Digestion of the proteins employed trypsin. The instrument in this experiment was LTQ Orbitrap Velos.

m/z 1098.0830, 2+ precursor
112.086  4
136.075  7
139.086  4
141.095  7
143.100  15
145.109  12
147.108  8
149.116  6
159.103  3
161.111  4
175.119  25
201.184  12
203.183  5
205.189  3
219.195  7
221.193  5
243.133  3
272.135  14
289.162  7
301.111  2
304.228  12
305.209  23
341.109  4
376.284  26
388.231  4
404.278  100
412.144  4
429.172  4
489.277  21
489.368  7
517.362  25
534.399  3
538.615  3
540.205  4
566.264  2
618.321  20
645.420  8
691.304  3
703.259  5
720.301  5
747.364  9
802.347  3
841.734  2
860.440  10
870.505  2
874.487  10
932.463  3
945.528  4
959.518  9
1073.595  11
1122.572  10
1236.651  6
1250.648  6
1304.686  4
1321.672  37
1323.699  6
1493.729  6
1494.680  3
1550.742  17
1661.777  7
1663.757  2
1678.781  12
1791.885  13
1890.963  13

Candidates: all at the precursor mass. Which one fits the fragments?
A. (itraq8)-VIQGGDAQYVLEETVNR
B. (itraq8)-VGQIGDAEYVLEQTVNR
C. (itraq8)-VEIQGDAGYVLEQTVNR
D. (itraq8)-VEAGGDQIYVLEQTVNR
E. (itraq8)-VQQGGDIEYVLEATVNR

(itraq8)-VIQGGDAQYVLEETVNR, option A.

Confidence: 99%
Peaks accounted for: imm. R-NH3 at 112.09; imm. Y at 136.08; y_1 at 175.12; LE internal at 243.13; y_2-NH3 at 272.14; y_2 at 289.16; a_1 at 376.28; y_3 at 388.23; b_1 at 404.28; y_4 at 489.28; a_2 at 489.37; b_2 at 517.36; y_5 at 618.32; b_3 at 645.42; y_6 at 747.36; y_7 at 860.44; b_6 at 874.49; b_7 at 945.53; y_8 at 959.52; b_8 at 1073.60; y_9 at 1122.57; b_9 at 1236.65; y_10 at 1250.65; y_11 at 1321.67; y_13 at 1493.73; y_14 at 1550.74; y_15-NH3 at 1661.78; y_15 at 1678.78; y_16 at 1791.89